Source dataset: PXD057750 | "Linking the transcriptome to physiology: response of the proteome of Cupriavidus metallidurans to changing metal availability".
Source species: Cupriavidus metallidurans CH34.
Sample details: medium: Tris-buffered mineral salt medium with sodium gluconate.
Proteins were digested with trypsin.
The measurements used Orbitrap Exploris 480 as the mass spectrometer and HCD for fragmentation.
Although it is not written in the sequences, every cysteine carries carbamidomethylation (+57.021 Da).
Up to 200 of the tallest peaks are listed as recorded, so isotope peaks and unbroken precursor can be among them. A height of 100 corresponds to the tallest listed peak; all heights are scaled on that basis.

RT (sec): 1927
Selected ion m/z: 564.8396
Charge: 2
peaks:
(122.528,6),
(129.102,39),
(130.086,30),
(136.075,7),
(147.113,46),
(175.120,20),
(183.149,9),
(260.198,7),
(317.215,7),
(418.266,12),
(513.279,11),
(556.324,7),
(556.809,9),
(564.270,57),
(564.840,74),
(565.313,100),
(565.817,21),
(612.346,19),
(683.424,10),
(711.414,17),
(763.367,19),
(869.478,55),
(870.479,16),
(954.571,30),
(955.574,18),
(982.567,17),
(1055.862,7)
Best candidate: RVQEVVTGIK
Confidence: 99%
Mods: none
Formula: C49H89N15O15
Matched intensity: 62%
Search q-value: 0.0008
Residues whose order the peaks leave open: R1-E4
Explained peaks:
* 129.102 = y1-H2O+
* 130.086 = y1-NH3+
* 147.113 = y1+
* 260.198 = y2+
* 317.215 = y3+
* 418.266 = y4+
* 513.279 = b4+
* 556.324 = parent-NH3++
* 564.840 = parent++
* 612.346 = b5+
* 683.424 = a6+
* 711.414 = b6+
* 869.478 = b8+
* 870.479 = b8+ isotope
* 954.571 = a9+
* 955.574 = a9+ isotope
* 982.567 = b9+